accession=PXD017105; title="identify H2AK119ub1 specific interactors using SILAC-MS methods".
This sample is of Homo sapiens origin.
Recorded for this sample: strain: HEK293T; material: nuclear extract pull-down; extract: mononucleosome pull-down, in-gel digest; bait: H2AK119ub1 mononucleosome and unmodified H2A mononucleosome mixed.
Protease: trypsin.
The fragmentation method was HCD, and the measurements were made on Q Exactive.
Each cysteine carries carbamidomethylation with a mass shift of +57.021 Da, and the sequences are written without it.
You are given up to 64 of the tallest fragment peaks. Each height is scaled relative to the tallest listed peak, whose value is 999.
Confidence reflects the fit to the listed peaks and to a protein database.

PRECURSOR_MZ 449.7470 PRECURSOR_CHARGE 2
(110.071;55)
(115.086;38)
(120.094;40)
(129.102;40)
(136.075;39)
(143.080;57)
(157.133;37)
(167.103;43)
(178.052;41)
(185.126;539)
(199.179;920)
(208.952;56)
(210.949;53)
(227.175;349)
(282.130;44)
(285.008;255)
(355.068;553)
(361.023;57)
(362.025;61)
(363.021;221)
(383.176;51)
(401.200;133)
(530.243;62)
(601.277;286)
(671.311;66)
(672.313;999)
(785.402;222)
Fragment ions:
y1 +R[Label:13C(6)15N(4)] 185.126
y3 +TD 401.200
y4 +E 530.243
y5 +A 601.277
y6 +A 672.313
y7 +L 785.402
b2 +IL 227.175
a2 199.179
internal AA-CO 115.086
internal AA 143.080
Candidates:
1) ILAAETDR[Label:13C(6)15N(4)] | 0.99
Calculated mass: 897.4795 Da
Mass error: -0.1 ppm
Explained intensity: 68%
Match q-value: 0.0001
Protein's organism: Homo sapiens
Measured neutral mass: 897.479 Da
Residues whose order the peaks leave open: T6-D7